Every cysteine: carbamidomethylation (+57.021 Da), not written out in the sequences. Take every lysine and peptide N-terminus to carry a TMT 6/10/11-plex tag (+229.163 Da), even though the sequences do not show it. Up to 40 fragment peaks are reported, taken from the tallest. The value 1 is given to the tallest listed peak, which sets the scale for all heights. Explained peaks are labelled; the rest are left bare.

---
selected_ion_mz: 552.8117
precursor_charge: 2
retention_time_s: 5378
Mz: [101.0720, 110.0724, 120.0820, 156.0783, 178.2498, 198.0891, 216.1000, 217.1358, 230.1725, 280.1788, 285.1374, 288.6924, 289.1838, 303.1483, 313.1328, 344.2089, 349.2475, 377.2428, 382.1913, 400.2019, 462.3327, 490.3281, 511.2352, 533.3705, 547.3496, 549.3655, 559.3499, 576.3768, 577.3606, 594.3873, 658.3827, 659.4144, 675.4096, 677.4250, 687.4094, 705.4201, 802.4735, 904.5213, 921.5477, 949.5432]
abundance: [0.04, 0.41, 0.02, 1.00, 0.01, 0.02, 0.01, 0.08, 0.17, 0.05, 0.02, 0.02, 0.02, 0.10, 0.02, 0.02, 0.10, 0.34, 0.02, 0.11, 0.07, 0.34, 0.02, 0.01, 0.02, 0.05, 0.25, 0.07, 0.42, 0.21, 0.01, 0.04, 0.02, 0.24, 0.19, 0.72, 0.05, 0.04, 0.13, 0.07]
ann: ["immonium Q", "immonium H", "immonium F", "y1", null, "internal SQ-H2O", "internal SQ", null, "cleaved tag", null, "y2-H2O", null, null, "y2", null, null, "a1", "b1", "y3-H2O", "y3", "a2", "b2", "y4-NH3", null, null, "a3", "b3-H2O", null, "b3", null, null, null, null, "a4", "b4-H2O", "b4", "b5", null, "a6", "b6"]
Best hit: FLSQPFH
Probability: 99%
Modified residues: only the fixed ones | Calculated monoisotopic mass: 1103.5967 Da | Intensity explained: 88% | Bonds covered: 6 of 6 | Protein: ATP synthase subunit beta (atpD, B8FZ34) | Precursor neutral mass: 1103.609 Da | Order not shown by the fragments: none

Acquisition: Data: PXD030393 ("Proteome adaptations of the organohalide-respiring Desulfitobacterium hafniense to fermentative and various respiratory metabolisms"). The sample under study is from Desulfitobacterium hafniense DCB-2. Enzyme: trypsin. Precursors were fragmented using HCD; instrument: Orbitrap Fusion Lumos.